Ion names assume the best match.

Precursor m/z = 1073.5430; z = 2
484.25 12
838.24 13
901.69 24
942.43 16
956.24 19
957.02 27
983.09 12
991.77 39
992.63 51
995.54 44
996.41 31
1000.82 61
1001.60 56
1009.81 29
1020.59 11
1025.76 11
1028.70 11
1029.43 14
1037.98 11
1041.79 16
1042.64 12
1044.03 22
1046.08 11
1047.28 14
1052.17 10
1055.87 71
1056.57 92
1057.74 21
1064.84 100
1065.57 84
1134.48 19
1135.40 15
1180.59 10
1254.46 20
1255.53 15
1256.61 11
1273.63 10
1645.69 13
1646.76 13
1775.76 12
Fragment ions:
y4+: 484.25
y8+: 995.54
y10+: 1273.63
y15++: 901.69
y17++: 1009.81
b10-NH3+: 1134.48
b14-NH3+: 1645.69
b17++ or y17-H2O++: 1000.82
parent-H2O++: 1064.84
y8+ isotope: 996.41
b10-NH3+ isotope: 1135.40
b14-NH3+ isotope: 1646.76
Call: QSEGLTKEYDRLLEEHAK
Probability: 0.90
Formula: C92H148N26O33
Theoretical neutral mass: 2145.0702 Da
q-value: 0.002
Protein match: B-cell receptor-associated protein 31 (Bcap31, Q61335)
Taxon: Mus musculus
Observed mass: 2145.071 Da
Residues whose order the peaks leave open: S2-E3, G4-E8, Y9-D10, R11-E14, E15-K18

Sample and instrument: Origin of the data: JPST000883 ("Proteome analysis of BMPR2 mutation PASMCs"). The sample under study is from Mus musculus. Conditions of this sample: material: pulmonary artery smooth muscle cells; genotype: BMPR2 mutant, PERK conditional knockout; treatment: hypoxia. Digest: trypsin. Recorded on Orbitrap Fusion ETD. MS2 resolution: low (0.5 m/z tolerance).